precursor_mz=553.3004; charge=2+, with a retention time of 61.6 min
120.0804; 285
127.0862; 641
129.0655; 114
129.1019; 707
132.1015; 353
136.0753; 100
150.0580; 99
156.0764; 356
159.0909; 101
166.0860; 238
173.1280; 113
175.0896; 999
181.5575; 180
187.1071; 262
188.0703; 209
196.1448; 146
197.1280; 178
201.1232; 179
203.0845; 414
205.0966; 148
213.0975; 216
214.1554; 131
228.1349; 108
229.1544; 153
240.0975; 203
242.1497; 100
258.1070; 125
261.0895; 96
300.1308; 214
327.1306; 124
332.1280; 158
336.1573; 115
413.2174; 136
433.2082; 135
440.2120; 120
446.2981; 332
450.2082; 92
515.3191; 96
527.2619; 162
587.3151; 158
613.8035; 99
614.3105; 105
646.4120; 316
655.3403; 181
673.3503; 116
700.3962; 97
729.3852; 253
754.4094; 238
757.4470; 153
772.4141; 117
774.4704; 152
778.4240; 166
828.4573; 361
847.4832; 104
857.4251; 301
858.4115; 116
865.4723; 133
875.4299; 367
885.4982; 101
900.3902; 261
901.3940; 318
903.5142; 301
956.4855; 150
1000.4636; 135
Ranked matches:
1. AMEQSIKSVL [confident, 99%]
Modifications: none; Elemental formula: C47H84N12O16S; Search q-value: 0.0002; Organism: Homo sapiens; Observed mass: 1104.586 Da
Fragment matches: 132.10 (y1) | 175.09 (a2) | 203.08 (b2) | 332.13 (b3) | 446.30 (y4) | 646.41 (y6) | 757.45 (y7-NH3) | 774.47 (y7) | 857.43 (b8-H2O) | 875.43 (b8) | 885.50 (y8-H2O) | 903.51 (y8) | 956.49 (b9-H2O)

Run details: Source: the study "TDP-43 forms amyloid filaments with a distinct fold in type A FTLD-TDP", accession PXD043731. Sample organism: Homo sapiens. Digestion protease: chymotrypsin. Acquisition details: instrument Orbitrap Eclipse, fragmentation HCD.